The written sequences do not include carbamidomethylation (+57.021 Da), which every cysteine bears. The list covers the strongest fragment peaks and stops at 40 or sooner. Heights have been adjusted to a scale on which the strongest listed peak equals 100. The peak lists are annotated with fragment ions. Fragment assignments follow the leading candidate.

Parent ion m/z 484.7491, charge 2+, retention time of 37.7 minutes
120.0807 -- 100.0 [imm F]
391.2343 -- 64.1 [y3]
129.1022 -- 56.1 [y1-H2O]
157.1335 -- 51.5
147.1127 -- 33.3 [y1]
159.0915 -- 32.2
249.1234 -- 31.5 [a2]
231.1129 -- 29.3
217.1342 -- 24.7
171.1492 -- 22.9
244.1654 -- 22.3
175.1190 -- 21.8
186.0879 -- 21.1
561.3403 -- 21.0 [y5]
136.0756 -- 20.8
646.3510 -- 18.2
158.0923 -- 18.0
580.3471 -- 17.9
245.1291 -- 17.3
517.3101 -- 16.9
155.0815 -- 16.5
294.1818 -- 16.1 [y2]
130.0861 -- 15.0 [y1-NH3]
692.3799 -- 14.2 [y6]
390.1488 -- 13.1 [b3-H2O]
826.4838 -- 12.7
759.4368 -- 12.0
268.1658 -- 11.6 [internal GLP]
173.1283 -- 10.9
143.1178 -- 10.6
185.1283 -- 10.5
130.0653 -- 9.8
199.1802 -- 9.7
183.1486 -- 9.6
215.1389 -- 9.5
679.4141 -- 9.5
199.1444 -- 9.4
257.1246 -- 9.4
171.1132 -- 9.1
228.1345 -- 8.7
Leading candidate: EFMGLPFK (0.99)
Modifications: none
Theoretical neutral mass: 967.4837 Da
Share of listed intensity explained: 43%
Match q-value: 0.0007
Order taken from the database: E1-F2, G4-L5
Further peaks fit a co-eluting peptide: VVGVAPGILEATGLR (3+, m/z 484.62): y1 175.1190, b2 199.1444, y5 517.3101, b7 580.3471, y6 646.3510, y7 759.4368

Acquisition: The protease here was trypsin. How were the spectra acquired? On Q Exactive HF, using HCD.